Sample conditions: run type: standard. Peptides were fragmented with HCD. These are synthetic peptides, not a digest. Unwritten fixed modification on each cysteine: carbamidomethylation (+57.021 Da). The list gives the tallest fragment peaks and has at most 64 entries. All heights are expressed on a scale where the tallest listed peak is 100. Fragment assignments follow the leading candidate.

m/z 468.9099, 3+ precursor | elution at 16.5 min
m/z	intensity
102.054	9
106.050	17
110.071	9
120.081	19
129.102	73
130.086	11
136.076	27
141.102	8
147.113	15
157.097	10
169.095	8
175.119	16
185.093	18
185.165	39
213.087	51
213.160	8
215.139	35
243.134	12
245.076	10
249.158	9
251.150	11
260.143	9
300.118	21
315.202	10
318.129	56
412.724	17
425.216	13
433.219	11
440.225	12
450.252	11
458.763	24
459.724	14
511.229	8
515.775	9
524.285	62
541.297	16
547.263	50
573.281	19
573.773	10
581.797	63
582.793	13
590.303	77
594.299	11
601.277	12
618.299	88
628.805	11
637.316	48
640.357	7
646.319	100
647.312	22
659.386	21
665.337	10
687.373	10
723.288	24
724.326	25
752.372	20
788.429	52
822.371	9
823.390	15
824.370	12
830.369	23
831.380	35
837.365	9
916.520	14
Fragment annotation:
y10²⁺	646.319
y1-H2O	129.102
y9²⁺	581.797
y8²⁺	524.285
y6	788.429
y10-H2O²⁺	637.316
a2	215.139
y7²⁺	458.763
y5	659.386
y9-NH3²⁺	573.281
y1	147.113
y7	916.520
b2	243.134
y1-NH3	130.086
y7-NH3²⁺	450.252
y8-NH3²⁺	515.775
imm(E)	102.054
Plausible peptides:
1. IEDMKENERIK (99%)
Modifications: none
Elemental formula: C58H101N17O21S
Theoretical neutral mass: 1403.7079 Da
Intensity explained: 38%
Bonds covered: 7 of 10
Observed mass: 1403.708 Da
Order not shown by the fragments: N7-I10